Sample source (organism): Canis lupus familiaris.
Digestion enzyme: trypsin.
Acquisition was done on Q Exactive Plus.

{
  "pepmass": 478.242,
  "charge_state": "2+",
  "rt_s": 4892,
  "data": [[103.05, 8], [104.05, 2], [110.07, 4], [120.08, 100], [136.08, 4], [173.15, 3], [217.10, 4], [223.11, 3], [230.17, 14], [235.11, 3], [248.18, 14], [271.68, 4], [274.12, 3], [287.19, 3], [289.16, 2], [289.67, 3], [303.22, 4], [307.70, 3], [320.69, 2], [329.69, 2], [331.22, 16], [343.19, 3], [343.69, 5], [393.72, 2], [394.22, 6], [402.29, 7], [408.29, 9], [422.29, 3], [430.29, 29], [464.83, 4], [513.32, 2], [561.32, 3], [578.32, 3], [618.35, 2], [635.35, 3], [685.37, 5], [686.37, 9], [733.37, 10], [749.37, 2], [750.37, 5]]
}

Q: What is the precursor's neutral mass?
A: In daltons, 954.469, from (m/z − 1.00728) × 2.

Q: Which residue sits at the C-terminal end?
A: The residue is glycine (G).

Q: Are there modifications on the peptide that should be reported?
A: Yes. Modification list: a TMT 6/10/11-plex tag on the N-terminus.

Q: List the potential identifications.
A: [TMT6plex]-TVMGDFG - 95%

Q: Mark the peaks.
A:
120.08	imm F
430.29	b2
331.22	b1
230.17	tag ion
733.37	b5
402.29	a2
303.22	a1
561.32	b3
223.11	y2
104.05	imm M
618.35	b4

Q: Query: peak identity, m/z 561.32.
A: Identity of m/z 561.32: b3 - the first 3 residues (TVM), charge 1+.

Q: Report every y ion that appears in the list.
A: y2.

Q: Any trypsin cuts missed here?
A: Zero missed sites.